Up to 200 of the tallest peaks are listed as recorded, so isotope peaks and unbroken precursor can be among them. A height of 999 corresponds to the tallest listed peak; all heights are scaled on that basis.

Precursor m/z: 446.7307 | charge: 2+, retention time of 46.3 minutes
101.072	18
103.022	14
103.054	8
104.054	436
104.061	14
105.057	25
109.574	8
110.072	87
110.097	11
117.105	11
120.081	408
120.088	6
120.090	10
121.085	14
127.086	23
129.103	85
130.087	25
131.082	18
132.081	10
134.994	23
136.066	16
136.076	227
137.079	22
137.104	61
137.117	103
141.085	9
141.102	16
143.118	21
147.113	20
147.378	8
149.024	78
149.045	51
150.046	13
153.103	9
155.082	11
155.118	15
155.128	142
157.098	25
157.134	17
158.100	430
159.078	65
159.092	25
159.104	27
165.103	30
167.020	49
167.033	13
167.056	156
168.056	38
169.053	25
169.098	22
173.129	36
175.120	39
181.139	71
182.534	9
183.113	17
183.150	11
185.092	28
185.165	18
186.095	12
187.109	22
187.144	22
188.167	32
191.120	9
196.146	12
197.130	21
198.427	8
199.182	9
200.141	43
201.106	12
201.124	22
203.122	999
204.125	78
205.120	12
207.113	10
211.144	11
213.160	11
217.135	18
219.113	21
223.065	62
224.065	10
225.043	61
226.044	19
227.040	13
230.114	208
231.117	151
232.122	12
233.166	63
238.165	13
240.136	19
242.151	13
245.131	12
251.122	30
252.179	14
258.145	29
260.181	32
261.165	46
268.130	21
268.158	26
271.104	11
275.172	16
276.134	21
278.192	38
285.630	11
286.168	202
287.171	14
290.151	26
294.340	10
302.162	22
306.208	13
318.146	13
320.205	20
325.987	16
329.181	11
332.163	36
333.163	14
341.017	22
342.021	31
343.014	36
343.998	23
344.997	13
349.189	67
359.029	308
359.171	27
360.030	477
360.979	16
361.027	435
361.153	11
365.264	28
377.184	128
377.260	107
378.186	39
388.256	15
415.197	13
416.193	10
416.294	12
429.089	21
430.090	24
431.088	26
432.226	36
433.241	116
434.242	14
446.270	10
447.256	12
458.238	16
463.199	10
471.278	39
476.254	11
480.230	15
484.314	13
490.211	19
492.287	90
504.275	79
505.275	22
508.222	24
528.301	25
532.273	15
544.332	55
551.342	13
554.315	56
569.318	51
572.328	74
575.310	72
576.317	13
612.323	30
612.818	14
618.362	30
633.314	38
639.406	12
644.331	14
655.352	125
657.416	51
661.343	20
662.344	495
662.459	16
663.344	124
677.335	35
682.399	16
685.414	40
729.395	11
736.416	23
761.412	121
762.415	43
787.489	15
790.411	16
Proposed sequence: MVSAAFMK[+8.0142] - confident, 99%
Modifications: a heavy SILAC label on K8
Molecular formula: C33[13C]6H65N7[15N]2O10S2
Calculated monoisotopic mass: 891.4438 Da
Precursor error: +3.4 ppm
Matched intensity: 40%
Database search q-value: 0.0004
Observed mass: 891.447 Da
Fragment ions: 155.13 [y1], 286.17 [y2], 433.24 [y3], 504.28 [y4], 575.31 [y5], 662.34 [y6], 761.41 [y7], 318.15 [b3], 137.12 [y1-H2O], 268.16 [y2-H2O], 644.33 [y6-H2O], 203.12 [a2], 290.15 [a3], 230.11 [internal SAA], 240.14 [internal VSA-H2O], 258.15 [internal VSA], 329.18 [internal VSAA], 377.18 [internal SAAF], 104.05 [M immonium], 120.08 [F immonium], 105.06 [M immonium iso1], 121.09 [F immonium iso1], 204.13 [a2 iso1], 287.17 [y2 iso1], 378.19 [internal SAAF iso1], 434.24 [y3 iso1], 505.28 [y4 iso1], 576.32 [y5 iso1], 663.34 [y6 iso1], 762.42 [y7 iso1]

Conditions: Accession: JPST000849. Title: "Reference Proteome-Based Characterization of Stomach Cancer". Origin (species): Homo sapiens. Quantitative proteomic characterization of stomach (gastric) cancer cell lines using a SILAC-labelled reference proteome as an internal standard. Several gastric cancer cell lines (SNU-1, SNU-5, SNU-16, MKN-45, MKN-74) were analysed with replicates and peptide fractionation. Recorded for this sample: strain: SNU-16; material: cells; health: stomach cancer; fraction: fraction 6. The proteins had been digested by trypsin. Mass spectrometer: Q Exactive. Fragmentation method: HCD.